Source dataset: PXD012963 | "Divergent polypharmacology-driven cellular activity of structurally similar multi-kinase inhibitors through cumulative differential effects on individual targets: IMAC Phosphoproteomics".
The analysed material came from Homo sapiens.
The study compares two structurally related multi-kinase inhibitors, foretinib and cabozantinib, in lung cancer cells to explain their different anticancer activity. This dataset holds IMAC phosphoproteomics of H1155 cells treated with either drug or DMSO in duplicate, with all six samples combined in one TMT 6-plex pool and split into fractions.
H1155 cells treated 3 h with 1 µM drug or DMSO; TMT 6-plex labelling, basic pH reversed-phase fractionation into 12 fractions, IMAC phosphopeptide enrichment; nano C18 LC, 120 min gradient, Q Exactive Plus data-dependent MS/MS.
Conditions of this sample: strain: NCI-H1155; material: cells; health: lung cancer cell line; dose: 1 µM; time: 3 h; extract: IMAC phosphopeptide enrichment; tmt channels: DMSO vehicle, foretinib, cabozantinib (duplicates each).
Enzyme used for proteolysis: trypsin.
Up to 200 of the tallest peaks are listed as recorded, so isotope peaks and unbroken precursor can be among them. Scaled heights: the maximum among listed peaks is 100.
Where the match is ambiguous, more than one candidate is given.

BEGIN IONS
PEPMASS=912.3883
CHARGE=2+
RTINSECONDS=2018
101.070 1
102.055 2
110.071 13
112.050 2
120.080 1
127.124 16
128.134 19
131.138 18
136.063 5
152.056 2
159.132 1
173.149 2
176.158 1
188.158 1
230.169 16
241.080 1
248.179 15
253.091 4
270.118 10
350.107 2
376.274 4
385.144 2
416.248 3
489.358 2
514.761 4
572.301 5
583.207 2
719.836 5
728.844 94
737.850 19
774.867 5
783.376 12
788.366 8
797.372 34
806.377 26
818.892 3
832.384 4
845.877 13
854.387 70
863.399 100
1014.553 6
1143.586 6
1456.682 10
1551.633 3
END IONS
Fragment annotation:
y2 +HN: 270.118
y3 +D: 385.144
b1 +[+229.1629]-W: 416.248
b6: 1014.553
b7 +E: 1143.586
b7++: 572.301
y2-NH3: 253.091
y5-H3PO4: 583.207
b10-H3PO4: 1456.682
b10-H3PO4++: 728.844
b11-H3PO4++: 797.372
precursor-H3PO4++: 863.399
imm(E): 102.055
imm(H): 110.071
cleaved tag: 230.169
reporter: 127.124
reporter: 128.134
reporter: 131.138
Sequence: [+229.1629]-WLREAEEES[+79.9663]DHN 99%
Mods: a TMT 6/10/11-plex tag on the N-terminus and phosphorylation on S9; Chemical formula: C71[13C]4H112N20[15N]O30P; Calculated monoisotopic mass: 1822.7726 Da; From protein: Eukaryotic translation initiation factor 4 gamma 1 (EIF4G1, Q04637); Taxon: Homo sapiens; Neutral mass: 1822.762 Da; Order not shown by the fragments: L2-E6, E8-S9, H11-N12